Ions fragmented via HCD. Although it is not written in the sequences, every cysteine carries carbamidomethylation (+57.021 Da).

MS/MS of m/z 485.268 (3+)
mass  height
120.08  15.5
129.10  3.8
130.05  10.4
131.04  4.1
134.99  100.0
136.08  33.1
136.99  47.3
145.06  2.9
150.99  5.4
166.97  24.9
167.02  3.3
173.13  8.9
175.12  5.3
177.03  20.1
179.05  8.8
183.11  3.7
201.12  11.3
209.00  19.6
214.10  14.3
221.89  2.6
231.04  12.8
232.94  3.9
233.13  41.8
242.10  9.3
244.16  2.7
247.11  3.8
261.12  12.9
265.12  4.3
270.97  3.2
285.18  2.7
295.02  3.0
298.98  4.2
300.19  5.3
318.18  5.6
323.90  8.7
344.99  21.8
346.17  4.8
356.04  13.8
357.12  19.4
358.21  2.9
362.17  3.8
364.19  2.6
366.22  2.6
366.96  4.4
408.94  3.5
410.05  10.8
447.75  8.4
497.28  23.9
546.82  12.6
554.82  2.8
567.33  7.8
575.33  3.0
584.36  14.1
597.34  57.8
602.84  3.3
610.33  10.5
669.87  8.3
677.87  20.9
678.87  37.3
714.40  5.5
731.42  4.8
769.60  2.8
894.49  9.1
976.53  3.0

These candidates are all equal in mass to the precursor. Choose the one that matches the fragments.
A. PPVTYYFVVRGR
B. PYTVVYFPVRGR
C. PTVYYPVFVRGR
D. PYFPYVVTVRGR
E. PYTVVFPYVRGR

B fits best. Matched b and y fragment ions: 3 for A, 13 for B, 4 for C, 5 for D and 10 for E.

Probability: 99%
Identified fragments: 120.08 -> imm F; 136.08 -> imm Y; 175.12 -> y1; 233.13 -> a2; 244.16 -> y4^2+; 261.12 -> b2; 300.19 -> internal TVV; 362.17 -> b3; 366.22 -> y6^2+; 447.75 -> y7^2+; 497.28 -> y8^2+; 546.82 -> y9^2+; 567.33 -> y5-17; 584.36 -> y5; 597.34 -> y10^2+; 669.87 -> y11-18^2+; 678.87 -> y11^2+; 714.40 -> y6-17; 731.42 -> y6; 894.49 -> y7; 976.53 -> y8-17